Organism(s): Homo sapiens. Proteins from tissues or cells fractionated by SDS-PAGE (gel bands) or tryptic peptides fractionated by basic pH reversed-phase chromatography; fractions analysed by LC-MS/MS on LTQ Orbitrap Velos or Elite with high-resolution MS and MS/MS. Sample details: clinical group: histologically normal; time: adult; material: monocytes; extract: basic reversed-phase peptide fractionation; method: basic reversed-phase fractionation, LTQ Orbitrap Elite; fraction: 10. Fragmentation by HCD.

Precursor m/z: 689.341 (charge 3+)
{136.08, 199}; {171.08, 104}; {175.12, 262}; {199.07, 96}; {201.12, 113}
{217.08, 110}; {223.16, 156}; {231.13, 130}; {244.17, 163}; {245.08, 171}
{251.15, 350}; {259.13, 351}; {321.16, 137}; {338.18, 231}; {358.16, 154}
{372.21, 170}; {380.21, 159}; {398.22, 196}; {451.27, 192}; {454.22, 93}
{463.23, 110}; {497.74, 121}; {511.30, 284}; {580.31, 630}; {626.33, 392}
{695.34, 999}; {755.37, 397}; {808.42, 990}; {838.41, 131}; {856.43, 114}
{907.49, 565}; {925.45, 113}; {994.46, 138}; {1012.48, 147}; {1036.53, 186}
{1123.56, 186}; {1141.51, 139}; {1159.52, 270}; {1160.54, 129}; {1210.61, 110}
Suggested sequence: HLFIDETSSEVLDELYR
Estimated confidence: 0.99
Close rivals: none
Mods: none | Molecular formula: C92H140N22O32 | Theoretical neutral mass: 2065.0004 Da | Share of listed intensity explained: 82% | Cleavages seen: 14 of 16 | Protein match: Tumor necrosis factor alpha-induced protein 8-like protein 2 (TNFAIP8L2, Q6P589) | Position in protein: 28-44 | Organism: Homo sapiens
Assigned peaks: 175.12 (y1), 338.18 (y2), 451.27 (y3), 580.31 (y4), 695.34 (y5), 808.42 (y6), 907.49 (y7), 1036.53 (y8), 1123.56 (y9), 251.15 (b2), 398.22 (b3), 511.30 (b4), 626.33 (b5), 755.37 (b6), 1159.52 (b10), 321.16 (y2-NH3), 380.21 (b3-H2O), 838.41 (b7-H2O), 925.45 (b8-H2O), 463.23 (b8-H2O^2+), 1012.48 (b9-H2O), 1141.51 (b10-H2O), 223.16 (a2), 199.07 (int. SE-H2O), 217.08 (int. SE), 245.08 (int. DE), 358.16 (int. IDE), 136.08 (Imm-Y)